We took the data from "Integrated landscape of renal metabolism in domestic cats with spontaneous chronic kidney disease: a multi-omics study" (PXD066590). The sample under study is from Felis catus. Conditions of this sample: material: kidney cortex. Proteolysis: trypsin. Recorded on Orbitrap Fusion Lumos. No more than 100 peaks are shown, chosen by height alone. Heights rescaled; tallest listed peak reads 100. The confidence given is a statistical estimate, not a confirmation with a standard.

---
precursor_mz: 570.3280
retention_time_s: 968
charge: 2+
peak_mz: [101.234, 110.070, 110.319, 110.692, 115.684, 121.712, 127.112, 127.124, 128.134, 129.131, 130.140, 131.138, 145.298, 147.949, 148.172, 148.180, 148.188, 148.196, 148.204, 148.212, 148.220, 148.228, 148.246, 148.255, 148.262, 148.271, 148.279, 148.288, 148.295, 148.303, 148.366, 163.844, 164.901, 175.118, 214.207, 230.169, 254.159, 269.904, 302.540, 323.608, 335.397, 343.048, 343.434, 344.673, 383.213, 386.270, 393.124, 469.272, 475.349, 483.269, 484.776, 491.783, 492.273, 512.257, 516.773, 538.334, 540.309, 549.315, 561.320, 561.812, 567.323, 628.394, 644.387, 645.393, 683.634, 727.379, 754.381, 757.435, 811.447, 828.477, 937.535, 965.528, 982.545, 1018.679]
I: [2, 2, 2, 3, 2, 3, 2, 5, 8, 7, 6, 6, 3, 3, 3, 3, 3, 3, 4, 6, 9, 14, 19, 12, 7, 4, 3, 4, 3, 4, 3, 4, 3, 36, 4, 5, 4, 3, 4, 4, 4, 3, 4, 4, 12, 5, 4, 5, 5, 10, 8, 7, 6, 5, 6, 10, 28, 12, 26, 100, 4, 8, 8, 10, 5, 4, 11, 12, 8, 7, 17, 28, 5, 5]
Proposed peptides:
* (+229.16)-RLEEAHR (confidence 95%)
From protein: Spectrin beta chain (SPTBN1, A0ABI7VQT8)
Protein positions: 1589-1595
Observed mass: 1138.641 Da
Order not shown by the fragments: L2-E3
Peak annotations: y1 175.118 | y3 383.213 | y4 512.257 | y6 754.381 | b1 386.270 | b3 628.394 | b4 757.435 | b5 828.477 | b6 965.528 | b6²⁺ 483.269 | b5-NH3 811.447 | a6 937.535 | prec-H2O²⁺ 561.320 | prec-NH3²⁺ 561.812 | immonium H 110.070 | cleaved tag 230.169 | reporter ion 127.124 | reporter ion 128.134 | reporter ion 129.131 | reporter ion 130.140 | reporter ion 131.138